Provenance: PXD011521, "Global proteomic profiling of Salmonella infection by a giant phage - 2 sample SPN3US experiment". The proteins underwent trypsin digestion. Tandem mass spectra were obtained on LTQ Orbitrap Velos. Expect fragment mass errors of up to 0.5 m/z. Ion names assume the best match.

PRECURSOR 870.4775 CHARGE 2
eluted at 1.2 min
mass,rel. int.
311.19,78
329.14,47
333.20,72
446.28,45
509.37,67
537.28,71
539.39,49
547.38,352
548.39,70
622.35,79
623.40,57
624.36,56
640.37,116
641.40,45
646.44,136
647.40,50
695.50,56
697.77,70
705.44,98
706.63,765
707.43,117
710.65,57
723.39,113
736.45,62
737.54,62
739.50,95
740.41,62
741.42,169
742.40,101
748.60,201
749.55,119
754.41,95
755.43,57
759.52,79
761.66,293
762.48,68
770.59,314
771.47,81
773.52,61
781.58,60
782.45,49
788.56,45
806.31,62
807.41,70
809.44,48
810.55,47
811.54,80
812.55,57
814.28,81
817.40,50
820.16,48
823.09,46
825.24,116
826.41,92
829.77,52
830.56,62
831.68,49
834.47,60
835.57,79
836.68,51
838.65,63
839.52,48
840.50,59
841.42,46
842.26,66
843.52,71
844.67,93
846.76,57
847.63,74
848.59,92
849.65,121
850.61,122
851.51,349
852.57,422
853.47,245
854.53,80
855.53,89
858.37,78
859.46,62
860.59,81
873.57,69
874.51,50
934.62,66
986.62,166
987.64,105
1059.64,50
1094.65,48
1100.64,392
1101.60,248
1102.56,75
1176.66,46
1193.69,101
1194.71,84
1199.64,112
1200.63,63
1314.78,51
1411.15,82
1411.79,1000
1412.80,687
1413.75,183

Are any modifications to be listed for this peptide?
No reportable modification.

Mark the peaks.
y3 +DAK (333.20) | y4 +L (446.28) | y5 +T (547.38) | y6 +V (646.44) | y7 +L (759.52) | y8 +N (873.57) | y9 +I (986.62) | y10 +N (1100.64) | y11 +V (1199.64) | y12 +D (1314.78) | y13 +P (1411.79) | y13++ (706.63) | y14++ +Q (770.59) | y15++ +S (814.28) | b3 +ISQ (329.14) | b6 +PDV (640.37) | b7 +N (754.41) | b10 +INL (1094.65) | b11 +V (1193.69) | y7-H2O (741.42) | y8-H2O (855.53) | y14-H2O++ (761.66) | b3-H2O (311.19) | b6-H2O (622.35) | b7-H2O (736.45) | b11-NH3 (1176.66) | y5 iso1 (548.39) | b6 iso1 (641.40) | y6 iso1 (647.40) | y7-H2O iso1 (742.40) | b7 iso1 (755.43) | y8 iso1 (874.51) | y9 iso1 (987.64) | y10 iso1 (1101.60) | b11 iso1 (1194.71) | y11 iso1 (1200.63) | y13 iso1 (1412.80)

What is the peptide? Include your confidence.
ISQPDVNINLVTLDAK
How sure: 99%

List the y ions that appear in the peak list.
y3, y4, y5, y6, y7, y8, y9, y10, y11, y12, y13, y14 and y15.

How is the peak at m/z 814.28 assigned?
m/z: 814.28 | Ion: y15++ | Description: the last 15 residues (SQPDVNINLVTLDAK), charge 2+

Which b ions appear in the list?
b3, b6, b7, b10 and b11.

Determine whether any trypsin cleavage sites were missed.
No site was missed.